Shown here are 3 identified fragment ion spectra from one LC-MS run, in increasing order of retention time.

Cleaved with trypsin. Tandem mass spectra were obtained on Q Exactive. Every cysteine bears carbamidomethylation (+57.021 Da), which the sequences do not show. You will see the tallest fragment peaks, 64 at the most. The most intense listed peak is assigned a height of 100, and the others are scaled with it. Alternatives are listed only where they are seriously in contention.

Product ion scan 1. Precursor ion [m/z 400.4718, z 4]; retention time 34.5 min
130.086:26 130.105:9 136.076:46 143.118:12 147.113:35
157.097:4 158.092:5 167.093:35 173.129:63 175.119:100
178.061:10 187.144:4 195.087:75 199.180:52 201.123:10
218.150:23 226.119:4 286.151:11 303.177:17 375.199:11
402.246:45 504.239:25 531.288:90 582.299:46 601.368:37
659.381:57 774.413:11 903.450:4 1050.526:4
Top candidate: LIGHKFEDKEVQR (0.99)
Error: +0.3 ppm
Explained intensity: 58%
Peak annotations: 158.09 -> y1-17 | 167.09 -> internal GH-28 | 175.12 -> y1 | 195.09 -> internal GH | 199.18 -> a2 | 286.15 -> y2-17 | 303.18 -> y2 | 402.25 -> y3 | 531.29 -> y4 | 659.38 -> y5 | 774.41 -> y6 | 903.45 -> y7 | 1050.53 -> y8

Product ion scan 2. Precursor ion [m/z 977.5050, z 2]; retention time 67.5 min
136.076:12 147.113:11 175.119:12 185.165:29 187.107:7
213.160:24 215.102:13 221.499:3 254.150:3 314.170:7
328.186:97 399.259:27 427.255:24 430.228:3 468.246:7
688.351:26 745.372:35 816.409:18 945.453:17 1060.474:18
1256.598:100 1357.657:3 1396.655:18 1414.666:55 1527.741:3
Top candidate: IVDVLGTPVDEAGPIDTDK (0.99)
Error: +0.6 ppm
Explained intensity: 93%
Peak annotations: 147.11 -> y1 | 185.17 -> a2 | 187.11 -> internal VD-28 | 213.16 -> b2 | 215.10 -> internal VD | 314.17 -> internal VDV | 328.19 -> b3 | 399.26 -> a4 | 427.26 -> b4 | 688.35 -> y6 | 745.37 -> y7 | 816.41 -> y8 | 945.45 -> y9 | 1060.47 -> y10 | 1256.60 -> y12 | 1357.66 -> y13 | 1396.66 -> y14-18 | 1414.67 -> y14 | 1527.74 -> y15

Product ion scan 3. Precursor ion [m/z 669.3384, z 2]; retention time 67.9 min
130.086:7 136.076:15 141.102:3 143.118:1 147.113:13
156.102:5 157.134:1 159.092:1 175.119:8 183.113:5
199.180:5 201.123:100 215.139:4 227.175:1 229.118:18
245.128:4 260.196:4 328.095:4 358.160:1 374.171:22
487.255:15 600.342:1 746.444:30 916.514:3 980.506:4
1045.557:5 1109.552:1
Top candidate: DIESM[+15.9949]PFEIIK (0.99)
Error: +2.8 ppm
Explained intensity: 83%
Peak annotations: 130.09 -> y1-17 | 147.11 -> y1 | 199.18 -> internal II-28 | 201.12 -> a2 | 227.18 -> internal II | 229.12 -> b2 | 245.13 -> internal PF | 260.20 -> y2 | 358.16 -> b3 | 374.17 -> internal PFE | 487.26 -> internal PFEI | 600.34 -> internal PFEII | 746.44 -> y6 | 916.51 -> y8-64 | 980.51 -> y8 | 1045.56 -> y9-64 | 1109.55 -> y9